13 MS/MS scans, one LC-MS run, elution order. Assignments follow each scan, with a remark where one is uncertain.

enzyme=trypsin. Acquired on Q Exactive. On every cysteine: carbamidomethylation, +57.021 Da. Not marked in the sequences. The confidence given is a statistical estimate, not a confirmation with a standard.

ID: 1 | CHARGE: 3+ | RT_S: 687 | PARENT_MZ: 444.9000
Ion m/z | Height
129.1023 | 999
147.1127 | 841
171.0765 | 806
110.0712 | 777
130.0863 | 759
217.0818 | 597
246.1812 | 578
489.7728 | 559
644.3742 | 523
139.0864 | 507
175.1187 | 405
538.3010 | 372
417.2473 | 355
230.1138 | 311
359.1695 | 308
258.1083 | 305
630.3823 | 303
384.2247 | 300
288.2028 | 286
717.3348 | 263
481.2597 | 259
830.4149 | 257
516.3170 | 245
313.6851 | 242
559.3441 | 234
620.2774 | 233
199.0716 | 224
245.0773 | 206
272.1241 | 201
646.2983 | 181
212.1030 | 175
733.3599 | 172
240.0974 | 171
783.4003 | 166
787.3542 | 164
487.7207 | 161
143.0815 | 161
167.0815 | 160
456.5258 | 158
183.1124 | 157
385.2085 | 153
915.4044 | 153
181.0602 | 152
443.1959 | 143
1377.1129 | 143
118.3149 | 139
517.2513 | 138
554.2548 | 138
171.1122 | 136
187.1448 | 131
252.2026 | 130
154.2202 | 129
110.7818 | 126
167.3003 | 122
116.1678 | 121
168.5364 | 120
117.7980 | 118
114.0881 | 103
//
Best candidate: ST[Dehydrated]SPPNHAEAIVK
Match confidence: tentative, 50%
Other contenders: S[Dehydrated]TSPPNHAEAIVK - speculative, 30%; STS[Dehydrated]PPNHAEAIVK - speculative, 5%
Marked peaks for the leading candidate:
y1 147.11
y2 246.18
y5 559.34
y6 630.38
y7 2+ 384.22
y9 2+ 489.77
y10 2+ 538.30
b2 171.08
b3 258.11
b10 2+ 487.72
y1-H2O 129.10
y1-NH3 130.09
y9-NH3 2+ 481.26
b3-H2O 240.10
b9-H2O 2+ 443.20
a2 143.08
a3 230.11
internal-PN 212.10
internal-AEA 272.12
internal-AEAI 385.21
internal-PPNHA 517.25
internal-PNHAEA 620.28
internal-PPNHAE 646.30
immonium H 110.07

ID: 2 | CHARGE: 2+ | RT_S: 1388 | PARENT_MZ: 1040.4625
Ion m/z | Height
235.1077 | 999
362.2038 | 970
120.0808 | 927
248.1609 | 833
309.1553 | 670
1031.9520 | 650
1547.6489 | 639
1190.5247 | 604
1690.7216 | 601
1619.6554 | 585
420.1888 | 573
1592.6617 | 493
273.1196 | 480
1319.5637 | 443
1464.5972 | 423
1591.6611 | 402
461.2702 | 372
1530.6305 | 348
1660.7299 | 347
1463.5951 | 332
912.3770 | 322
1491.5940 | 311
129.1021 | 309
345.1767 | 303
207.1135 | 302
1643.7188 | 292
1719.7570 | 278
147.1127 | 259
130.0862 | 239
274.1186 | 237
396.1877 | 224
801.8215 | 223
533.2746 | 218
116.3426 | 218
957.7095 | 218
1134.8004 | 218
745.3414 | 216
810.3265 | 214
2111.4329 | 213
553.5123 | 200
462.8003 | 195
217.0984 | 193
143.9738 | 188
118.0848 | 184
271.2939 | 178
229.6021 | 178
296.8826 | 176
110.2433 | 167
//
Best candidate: FSGQLNNEGCFSQQVNTK, carrying a sodium ion in place of a proton (+21.982 Da) at an undetermined site
Match confidence: good, 90%
Other contenders: none
Marked peaks:
y1 147.11
y2 248.16
y3 362.20
y4 461.27
y11 1319.56
y13 1547.65
y14 1660.73
b2 235.11
b4 420.19
b5 533.27
b8 912.38
b13 1491.59
b14 1619.66
y1-H2O 129.10
y1-NH3 130.09
y3-NH3 345.18
y13-NH3 1530.63
y14-NH3 1643.72
b2-H2O 217.10
b3-H2O 274.12
a2 207.11
a13 1463.60
a14 1591.66
parent-NH3 2+ 1031.95
internal-SGQ 273.12
immonium F 120.08
a13 isotope 1464.60
a14 isotope 1592.66

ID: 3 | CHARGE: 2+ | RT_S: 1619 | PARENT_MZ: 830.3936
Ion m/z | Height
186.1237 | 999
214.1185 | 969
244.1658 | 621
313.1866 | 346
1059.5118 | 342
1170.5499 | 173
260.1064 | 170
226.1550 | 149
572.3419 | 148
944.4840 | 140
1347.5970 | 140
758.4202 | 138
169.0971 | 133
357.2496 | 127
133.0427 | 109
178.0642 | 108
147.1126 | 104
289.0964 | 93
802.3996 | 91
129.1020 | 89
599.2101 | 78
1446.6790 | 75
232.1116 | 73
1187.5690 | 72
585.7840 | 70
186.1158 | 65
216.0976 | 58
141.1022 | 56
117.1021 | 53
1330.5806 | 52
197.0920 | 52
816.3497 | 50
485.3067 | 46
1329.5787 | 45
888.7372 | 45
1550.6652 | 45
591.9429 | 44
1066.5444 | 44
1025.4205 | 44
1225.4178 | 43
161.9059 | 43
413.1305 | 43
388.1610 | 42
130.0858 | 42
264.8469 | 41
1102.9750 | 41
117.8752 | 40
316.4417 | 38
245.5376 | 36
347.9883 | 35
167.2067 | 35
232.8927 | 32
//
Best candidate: NVVCQN[Deamidated]GEWSQLPK
Match confidence: firm, 99%
Other contenders: none
Calculated mass: 1658.7723 Da
Bonds covered: 11 of 13
Order not fixed by the main ion series: N1-V2, G7-E8
Marked peaks:
y1 147.11
y2 244.17
y3 357.25
y4 485.31
y5 572.34
y6 758.42
y8 944.48
y9 1059.51
y10 1187.57
y11 1347.60
y12 1446.68
b2 214.12
b3 313.19
y1-H2O 129.10
y1-NH3 130.09
y2-H2O 226.16
y10-NH3 1170.55
y11-H2O 1329.58
y11-NH3 1330.58
b2-NH3 197.09
a2 186.12
internal-SQ 216.10
internal-VC-CO 232.11
internal-VC 260.11
internal-CQ 289.10
immonium C(cam) 133.04

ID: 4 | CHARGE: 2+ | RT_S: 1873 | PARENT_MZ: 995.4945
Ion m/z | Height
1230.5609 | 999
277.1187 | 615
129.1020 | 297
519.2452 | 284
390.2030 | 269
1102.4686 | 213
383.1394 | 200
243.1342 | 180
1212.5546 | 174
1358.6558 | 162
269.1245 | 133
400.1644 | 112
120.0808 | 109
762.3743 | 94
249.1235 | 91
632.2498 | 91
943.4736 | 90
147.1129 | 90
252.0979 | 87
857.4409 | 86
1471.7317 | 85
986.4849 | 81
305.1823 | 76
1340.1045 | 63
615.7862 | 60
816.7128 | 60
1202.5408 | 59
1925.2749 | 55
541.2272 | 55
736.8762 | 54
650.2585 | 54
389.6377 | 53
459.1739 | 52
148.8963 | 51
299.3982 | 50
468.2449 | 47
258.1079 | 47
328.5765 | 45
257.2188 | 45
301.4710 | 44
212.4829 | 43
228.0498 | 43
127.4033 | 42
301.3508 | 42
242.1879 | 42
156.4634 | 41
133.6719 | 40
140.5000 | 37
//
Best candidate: FELELKPTGEVEQYSAK and a sodium ion in place of a proton (+21.982 Da), position not fixed by the fragments
Match confidence: good, 90%
Other contenders: none
Marked peaks:
y1 147.11
y3 305.18
y4 468.24
y11 1230.56
y11 2+ 615.79
y12 1358.66
y13 1471.73
y15 2+ 857.44
b2 277.12
b3 390.20
b4 519.25
y1-H2O 129.10
y11-H2O 1212.55
a2 249.12
parent-H2O 2+ 986.48
internal-LK 242.19
internal-EL 243.13
internal-EQ 258.11
immonium F 120.08

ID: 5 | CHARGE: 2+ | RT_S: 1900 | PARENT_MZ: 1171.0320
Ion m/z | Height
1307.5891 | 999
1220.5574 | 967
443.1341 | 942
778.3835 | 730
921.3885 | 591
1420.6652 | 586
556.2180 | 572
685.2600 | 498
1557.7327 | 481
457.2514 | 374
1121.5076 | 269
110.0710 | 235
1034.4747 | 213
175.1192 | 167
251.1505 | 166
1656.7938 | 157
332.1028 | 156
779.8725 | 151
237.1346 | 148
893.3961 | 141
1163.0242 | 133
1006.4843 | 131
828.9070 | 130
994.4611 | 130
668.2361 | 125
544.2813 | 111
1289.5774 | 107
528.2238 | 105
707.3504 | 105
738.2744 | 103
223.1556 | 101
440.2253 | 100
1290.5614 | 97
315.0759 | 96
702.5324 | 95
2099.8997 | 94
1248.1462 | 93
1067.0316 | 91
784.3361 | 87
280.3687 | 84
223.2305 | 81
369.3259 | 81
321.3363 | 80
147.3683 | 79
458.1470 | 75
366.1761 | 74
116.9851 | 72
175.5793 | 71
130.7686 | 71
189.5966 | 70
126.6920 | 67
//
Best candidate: CGNQ[Ammonia-loss]LEVHLSPETDAYSPGQR
Match confidence: fair, 65%
Other contenders: CGN[Ammonia-loss]QLEVHLSPETDAYSPGQR - speculative, 10%
Marked peaks for the leading candidate:
y1 175.12
y4 457.25
y5 544.28
y6 707.35
y7 778.38
y9 994.46
y11 1220.56
y12 1307.59
y13 1420.67
y14 1557.73
y15 1656.79
y15 2+ 828.91
b3 332.10
b4 443.13
b5 556.22
b6 685.26
b7 784.34
b8 921.39
b9 1034.47
b10 1121.51
y4-NH3 440.23
y12-H2O 1289.58
y12-NH3 1290.56
b3-NH3 315.08
b6-NH3 668.24
a5 528.22
a8 893.40
a9 1006.48
internal-HL-CO 223.16
internal-VH 237.13
internal-HL 251.15
internal-EVH 366.18
immonium H 110.07

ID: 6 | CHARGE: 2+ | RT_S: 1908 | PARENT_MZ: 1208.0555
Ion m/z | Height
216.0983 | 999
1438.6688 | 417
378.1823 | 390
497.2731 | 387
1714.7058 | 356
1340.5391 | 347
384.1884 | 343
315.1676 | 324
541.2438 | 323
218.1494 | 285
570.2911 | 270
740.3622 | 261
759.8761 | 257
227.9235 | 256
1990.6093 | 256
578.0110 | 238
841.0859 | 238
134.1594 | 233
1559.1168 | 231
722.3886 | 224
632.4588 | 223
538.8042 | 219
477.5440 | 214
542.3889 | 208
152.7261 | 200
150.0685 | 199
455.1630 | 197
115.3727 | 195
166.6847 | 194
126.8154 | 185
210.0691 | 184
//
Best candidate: SQVSLSVSSVTPEDTATYYCAK plus a sodium ion in place of a proton (+21.982 Da), site not determined
Match confidence: tentative, 40%
Other contenders: none
Marked peaks:
y2 218.15
y3 378.18
y4 541.24
y11 1340.54
y15 1714.71
b2 216.10
b3 315.17
b14 1438.67
b4-H2O 384.19
b5-H2O 497.27

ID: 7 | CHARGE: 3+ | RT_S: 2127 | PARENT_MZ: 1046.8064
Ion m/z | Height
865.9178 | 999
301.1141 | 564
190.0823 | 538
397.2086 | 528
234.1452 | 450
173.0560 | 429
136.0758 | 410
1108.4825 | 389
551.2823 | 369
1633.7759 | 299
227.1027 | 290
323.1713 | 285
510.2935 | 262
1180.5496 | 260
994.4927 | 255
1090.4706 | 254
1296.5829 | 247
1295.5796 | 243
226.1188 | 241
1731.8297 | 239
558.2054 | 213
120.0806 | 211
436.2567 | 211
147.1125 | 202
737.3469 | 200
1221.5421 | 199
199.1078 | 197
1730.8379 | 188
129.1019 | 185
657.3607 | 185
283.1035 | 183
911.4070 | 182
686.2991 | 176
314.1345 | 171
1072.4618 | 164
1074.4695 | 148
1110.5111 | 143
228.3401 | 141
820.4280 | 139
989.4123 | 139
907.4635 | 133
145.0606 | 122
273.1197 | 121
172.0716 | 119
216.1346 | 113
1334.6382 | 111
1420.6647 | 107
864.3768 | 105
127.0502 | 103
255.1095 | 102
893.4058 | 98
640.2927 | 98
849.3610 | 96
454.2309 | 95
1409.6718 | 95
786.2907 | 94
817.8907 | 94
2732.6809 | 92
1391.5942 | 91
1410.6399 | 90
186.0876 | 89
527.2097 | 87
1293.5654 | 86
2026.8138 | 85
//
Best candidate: N[Deamidated]GQPESEDKYGTTPPQLDADSSYFLYSK
Match confidence: good, 90%
Other contenders: NGQ[Deamidated]PESEDKYGTTPPQLDADSSYFLYSK - speculative, 5%
Calculated mass: 3137.3989 Da
Bonds covered: 15 of 27
Order not fixed by the main ion series: N1-G2, P4-E5, S6-T13, P15-L17, A19-D20
Marked peaks for the leading candidate:
y1 147.11
y2 234.15
y3 397.21
y3 2+ 199.11
y4 510.29
y5 657.36
y6 820.43
y7 907.46
y7 2+ 454.23
y8 994.49
y10 1180.55
y11 1295.58
y14 1633.78
y15 1730.84
y15 2+ 865.92
b2 173.06
b3 301.11
b5 527.21
y1-H2O 129.10
y2-H2O 216.13
y25-H2O 2+ 1410.64
b3-H2O 283.10
a2 145.06
a3 273.12
internal-GQ 186.09
internal-QP 226.12
internal-PE 227.10
internal-PES 314.13
internal-PPQ 323.17
internal-PPQL 436.26
internal-PPQLD 551.28
internal-PESED 558.21
internal-PQLDAD 640.29
internal-PESEDK 686.30
immonium F 120.08
immonium Y 136.08
y11 isotope 1296.58
y15 isotope 1731.83

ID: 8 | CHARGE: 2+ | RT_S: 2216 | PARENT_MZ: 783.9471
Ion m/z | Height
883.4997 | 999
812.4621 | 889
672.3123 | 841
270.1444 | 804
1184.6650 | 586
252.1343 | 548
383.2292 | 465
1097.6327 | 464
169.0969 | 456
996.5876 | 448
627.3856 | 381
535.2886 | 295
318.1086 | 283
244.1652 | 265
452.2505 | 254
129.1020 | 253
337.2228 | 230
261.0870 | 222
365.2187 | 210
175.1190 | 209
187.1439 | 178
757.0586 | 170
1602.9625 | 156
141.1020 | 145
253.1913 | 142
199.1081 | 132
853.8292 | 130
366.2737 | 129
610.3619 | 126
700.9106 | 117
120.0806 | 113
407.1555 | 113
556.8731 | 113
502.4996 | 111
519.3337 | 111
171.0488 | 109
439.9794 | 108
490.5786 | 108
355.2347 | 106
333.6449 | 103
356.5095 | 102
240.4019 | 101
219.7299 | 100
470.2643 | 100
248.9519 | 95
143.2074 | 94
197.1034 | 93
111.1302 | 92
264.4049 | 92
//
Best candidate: [Delta:H(2)C(2)]-AATLSTLAGQPLLER
Match confidence: good, 85%
Other contenders: none
Calculated mass: 1565.8777 Da
Bonds covered: 9 of 14
Order not fixed by the main ion series: A1-A2, A8-G9, P11-E14
Marked peaks:
y1 175.12
y5 627.39
y8 883.50
y9 996.59
y10 1097.63
y11 1184.67
b2 169.10
b3 270.14
b4 383.23
b5 470.26
b9 812.46
y5-NH3 610.36
b3-H2O 252.13
b4-H2O 365.22
b5-H2O 452.25
a2 141.10
a4 355.23

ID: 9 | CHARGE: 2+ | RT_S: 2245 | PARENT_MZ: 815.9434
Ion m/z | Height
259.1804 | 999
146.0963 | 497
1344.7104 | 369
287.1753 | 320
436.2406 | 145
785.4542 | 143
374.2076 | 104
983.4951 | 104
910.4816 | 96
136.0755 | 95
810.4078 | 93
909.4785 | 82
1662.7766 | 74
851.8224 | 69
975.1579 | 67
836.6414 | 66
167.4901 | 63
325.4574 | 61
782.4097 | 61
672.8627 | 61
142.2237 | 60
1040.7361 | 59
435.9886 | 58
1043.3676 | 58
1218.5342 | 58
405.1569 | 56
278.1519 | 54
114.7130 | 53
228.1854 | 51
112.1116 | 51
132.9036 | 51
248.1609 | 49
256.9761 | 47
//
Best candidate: [Delta:H(2)C(2)]-LFSGSNTLHLVSTTK
Match confidence: speculative, 30%
Other contenders: none
Marked peaks:
y2 248.16
y4 436.24
y7 785.45
y13 1344.71
y13 2+ 672.86
b2 287.18
b3 374.21
b9 983.50
a1 112.11
a2 259.18

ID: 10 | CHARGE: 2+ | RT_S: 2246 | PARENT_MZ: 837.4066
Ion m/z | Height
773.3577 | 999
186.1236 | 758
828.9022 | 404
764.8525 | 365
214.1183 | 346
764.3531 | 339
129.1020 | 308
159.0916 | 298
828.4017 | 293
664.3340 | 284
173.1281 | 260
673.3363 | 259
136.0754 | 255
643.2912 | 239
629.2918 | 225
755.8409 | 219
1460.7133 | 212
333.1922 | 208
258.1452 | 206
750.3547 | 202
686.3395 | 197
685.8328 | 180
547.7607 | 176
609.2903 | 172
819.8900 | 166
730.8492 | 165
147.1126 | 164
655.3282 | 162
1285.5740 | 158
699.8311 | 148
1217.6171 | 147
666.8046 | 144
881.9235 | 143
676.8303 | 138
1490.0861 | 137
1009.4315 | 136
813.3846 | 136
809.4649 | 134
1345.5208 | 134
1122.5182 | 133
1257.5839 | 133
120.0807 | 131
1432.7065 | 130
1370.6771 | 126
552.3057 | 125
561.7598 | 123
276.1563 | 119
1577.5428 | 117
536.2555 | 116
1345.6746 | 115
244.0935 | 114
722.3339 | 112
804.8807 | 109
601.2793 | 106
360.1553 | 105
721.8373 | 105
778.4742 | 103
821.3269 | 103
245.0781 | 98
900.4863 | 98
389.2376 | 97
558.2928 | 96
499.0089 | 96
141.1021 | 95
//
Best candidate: no peptide assigned

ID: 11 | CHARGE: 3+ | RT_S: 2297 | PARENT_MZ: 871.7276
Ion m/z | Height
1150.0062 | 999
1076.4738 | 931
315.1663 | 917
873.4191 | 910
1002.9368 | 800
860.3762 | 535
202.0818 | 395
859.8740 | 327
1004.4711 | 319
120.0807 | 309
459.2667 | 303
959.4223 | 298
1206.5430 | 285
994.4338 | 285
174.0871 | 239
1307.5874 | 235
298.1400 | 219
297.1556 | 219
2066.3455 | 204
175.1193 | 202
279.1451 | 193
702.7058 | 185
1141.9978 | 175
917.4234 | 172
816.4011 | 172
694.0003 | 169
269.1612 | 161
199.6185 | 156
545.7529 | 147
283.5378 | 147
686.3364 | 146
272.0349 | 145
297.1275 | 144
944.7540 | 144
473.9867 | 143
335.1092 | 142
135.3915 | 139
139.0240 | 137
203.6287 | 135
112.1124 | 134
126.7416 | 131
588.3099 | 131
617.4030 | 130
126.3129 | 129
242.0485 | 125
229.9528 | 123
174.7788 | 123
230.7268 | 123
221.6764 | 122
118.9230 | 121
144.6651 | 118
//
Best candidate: NSLFFSAQPYEMTASTNNEGNLR and a sodium ion in place of a proton (+21.982 Da), position not fixed by the fragments
Match confidence: good, 90%
Other contenders: none
Marked peaks:
y1 175.12
y4 459.27
y5 588.31
y7 816.40
y9 1004.47
y15 2+ 859.87
y17 2+ 959.42
y18 2+ 1002.94
y19 2+ 1076.47
y20 2+ 1150.01
y21 2+ 1206.54
b2 202.08
b3 315.17
y18-NH3 2+ 994.43
b3-H2O 297.16
b3-NH3 298.14
a2 174.09
immonium F 120.08
y15 2+ isotope 860.38

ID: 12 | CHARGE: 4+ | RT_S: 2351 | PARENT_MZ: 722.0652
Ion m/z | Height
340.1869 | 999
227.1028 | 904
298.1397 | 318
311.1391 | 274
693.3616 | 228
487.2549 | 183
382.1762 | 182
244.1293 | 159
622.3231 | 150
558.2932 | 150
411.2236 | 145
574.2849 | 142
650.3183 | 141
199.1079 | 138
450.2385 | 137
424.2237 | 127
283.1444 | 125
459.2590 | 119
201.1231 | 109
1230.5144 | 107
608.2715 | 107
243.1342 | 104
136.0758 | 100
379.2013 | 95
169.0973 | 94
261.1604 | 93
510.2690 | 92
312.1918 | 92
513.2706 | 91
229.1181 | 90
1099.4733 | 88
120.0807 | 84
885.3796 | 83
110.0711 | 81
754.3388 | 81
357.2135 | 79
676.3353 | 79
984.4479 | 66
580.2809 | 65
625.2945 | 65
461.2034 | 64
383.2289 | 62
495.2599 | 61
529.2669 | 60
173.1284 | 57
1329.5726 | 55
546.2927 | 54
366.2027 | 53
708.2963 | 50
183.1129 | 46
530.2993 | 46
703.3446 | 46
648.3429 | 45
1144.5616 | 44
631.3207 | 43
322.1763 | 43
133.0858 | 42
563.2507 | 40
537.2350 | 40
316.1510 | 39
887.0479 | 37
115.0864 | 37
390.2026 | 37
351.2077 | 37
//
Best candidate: IDSLMEN[Deamidated]DREQSHVMDVMEDSFTR
Match confidence: tentative, 60%
Other contenders: IDSLMENDR[Deamidated]EQSHVMDVMEDSFTR - speculative, 15%; IDSLMENDREQ[Deamidated]SHVMDVMEDSFTR - speculative, 10%
Marked peaks for the leading candidate:
y4 510.27
y5 625.29
y6 754.34
y7 885.38
y8 984.45
y9 1099.47
y10 1230.51
y11 1329.57
b2 229.12
b3 316.15
y5-NH3 608.27
b3-H2O 298.14
b4-H2O 411.22
a2 201.12
immonium H 110.07
immonium F 120.08

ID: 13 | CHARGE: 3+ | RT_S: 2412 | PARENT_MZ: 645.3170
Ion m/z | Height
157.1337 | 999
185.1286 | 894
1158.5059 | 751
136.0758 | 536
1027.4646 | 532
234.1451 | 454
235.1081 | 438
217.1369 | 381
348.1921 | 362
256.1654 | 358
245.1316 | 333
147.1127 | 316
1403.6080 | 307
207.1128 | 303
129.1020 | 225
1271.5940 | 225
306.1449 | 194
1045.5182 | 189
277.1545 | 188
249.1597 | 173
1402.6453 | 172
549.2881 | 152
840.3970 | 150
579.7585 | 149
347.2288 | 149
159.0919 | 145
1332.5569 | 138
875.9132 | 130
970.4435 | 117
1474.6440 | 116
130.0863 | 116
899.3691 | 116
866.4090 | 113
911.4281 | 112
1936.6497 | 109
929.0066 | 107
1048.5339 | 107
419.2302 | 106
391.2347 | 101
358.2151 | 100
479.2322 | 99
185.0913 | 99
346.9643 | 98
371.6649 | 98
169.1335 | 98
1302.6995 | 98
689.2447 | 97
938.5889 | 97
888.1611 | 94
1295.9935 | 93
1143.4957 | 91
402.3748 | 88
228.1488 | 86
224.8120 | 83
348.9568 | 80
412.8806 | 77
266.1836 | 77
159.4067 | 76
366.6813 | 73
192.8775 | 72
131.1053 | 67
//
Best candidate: LAAYLMLMGSPSQSDISK + a sodium ion in place of a proton (+21.982 Da) (site open)
Match confidence: good, 90%
Other contenders: none
Marked peaks:
y1 147.11
y2 234.15
y3 347.23
y9 970.44
y10 1027.46
y11 1158.51
y11 2+ 579.76
y12 1271.59
y13 1402.65
b2 185.13
b3 256.17
b4 419.23
y1-H2O 129.10
y1-NH3 130.09
y16-H2O 2+ 866.41
a2 157.13
a4 391.23
internal-SP 185.09
internal-AY-CO 207.11
internal-LM-CO 217.14
internal-AY 235.11
internal-LM 245.13
internal-YL-CO 249.16
internal-YL 277.15
internal-AAY 306.14
internal-AYL 348.19
internal-LML 358.22
internal-AYLM 479.23
immonium Y 136.08